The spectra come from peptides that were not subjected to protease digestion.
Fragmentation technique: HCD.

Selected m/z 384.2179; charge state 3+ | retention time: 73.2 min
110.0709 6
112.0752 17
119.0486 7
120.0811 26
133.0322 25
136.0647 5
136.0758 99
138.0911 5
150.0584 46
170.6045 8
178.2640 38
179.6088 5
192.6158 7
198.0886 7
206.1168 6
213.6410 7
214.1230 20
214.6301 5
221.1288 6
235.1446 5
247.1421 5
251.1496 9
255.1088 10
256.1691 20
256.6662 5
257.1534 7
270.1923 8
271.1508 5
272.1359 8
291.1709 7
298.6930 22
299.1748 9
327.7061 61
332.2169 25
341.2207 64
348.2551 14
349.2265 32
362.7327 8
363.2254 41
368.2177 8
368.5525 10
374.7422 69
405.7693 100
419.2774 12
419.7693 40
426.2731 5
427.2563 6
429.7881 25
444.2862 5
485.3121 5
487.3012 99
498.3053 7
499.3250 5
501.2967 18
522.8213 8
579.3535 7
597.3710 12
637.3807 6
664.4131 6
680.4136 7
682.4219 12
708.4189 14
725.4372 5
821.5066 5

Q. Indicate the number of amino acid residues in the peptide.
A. It has 9 residues.

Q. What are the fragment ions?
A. 136.0758 Y immonium, 327.7061 b5²⁺, 150.0584 y1, 363.2254 b6²⁺, 419.7693 b7²⁺, 501.2967 b8²⁺, 708.4189 b6-NH3, 255.1088 b2-NH3, 272.1359 b2, 498.3053 b4, 637.3807 b5-NH3, 821.5066 b7-NH3, 725.4372 b6

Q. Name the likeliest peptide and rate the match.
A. DRLLRAIYM
ID confidence: 99%